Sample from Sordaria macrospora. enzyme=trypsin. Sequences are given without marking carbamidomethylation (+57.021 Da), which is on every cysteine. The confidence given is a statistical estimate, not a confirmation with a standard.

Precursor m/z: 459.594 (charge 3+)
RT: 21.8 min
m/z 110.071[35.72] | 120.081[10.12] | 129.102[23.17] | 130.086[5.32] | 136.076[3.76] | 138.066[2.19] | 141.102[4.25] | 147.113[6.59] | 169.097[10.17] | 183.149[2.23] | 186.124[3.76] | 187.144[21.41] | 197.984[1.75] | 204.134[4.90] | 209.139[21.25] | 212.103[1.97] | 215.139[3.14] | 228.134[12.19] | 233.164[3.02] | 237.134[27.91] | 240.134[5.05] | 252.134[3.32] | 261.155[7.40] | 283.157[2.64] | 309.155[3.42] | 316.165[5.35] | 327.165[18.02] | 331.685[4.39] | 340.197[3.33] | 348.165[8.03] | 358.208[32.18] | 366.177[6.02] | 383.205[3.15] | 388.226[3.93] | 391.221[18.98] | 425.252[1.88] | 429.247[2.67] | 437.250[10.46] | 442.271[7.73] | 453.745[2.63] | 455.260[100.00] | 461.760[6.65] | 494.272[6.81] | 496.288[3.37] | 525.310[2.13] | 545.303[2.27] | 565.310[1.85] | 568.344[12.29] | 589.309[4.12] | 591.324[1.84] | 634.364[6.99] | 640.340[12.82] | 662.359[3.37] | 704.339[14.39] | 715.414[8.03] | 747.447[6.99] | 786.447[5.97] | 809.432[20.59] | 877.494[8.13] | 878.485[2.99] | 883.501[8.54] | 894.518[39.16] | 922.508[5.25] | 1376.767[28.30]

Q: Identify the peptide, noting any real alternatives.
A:
1. HVEKPAFLPPGGK [confident, 99%]

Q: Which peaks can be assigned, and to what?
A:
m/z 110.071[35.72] imm(H) | 120.081[10.12] imm(F) | 129.102[23.17] y1-H2O+ | 130.086[5.32] y1-NH3+ | 136.076[3.76] ? | 138.066[2.19] ? | 141.102[4.25] int(PA-CO) | 147.113[6.59] y1+ | 169.097[10.17] int(PA) | 183.149[2.23] ? | 186.124[3.76] y2-H2O+ | 187.144[21.41] ? | 197.984[1.75] ? | 204.134[4.90] y2+ | 209.139[21.25] a2+ | 212.103[1.97] int(PGG) | 215.139[3.14] ? | 228.134[12.19] y5++ | 233.164[3.02] ? | 237.134[27.91] b2+ | 240.134[5.05] ? | 252.134[3.32] int(PPG) | 261.155[7.40] y3+ | 283.157[2.64] ? | 309.155[3.42] int(PPGG) | 316.165[5.35] int(PAF) | 327.165[18.02] ? | 331.685[4.39] b6++ | 340.197[3.33] y4-H2O+ | 348.165[8.03] b3-H2O+ | 358.208[32.18] y4+ | 366.177[6.02] b3+ | 383.205[3.15] ? | 388.226[3.93] ? | 391.221[18.98] ? | 425.252[1.88] ? | 429.247[2.67] int(PAFL) | 437.250[10.46] ? | 442.271[7.73] ? | 453.745[2.63] ? | 455.260[100.00] y5+ | 461.760[6.65] b8++ | 494.272[6.81] b4+ | 496.288[3.37] ? | 525.310[2.13] ? | 545.303[2.27] ? | 565.310[1.85] ? | 568.344[12.29] y6+ | 589.309[4.12] ? | 591.324[1.84] b5+ | 634.364[6.99] a6+ | 640.340[12.82] ? | 662.359[3.37] b6+ | 704.339[14.39] ? | 715.414[8.03] y7+ | 747.447[6.99] ? | 786.447[5.97] y8+ | 809.432[20.59] b7+ | 877.494[8.13] ? | 878.485[2.99] ? | 883.501[8.54] y9+ | 894.518[39.16] a8+ | 922.508[5.25] b8+ | 1376.767[28.30] prec+

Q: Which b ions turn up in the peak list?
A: b2, b3, b4, b5, b6, b7 and b8.

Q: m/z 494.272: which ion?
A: Identity of m/z 494.272: b4+ - the first 4 residues (HVEK), charge 1+.

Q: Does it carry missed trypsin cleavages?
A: None.

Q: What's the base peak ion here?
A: m/z: 455.260 | Ion: y5+ | Description: the last 5 residues (PPGGK), charge 1+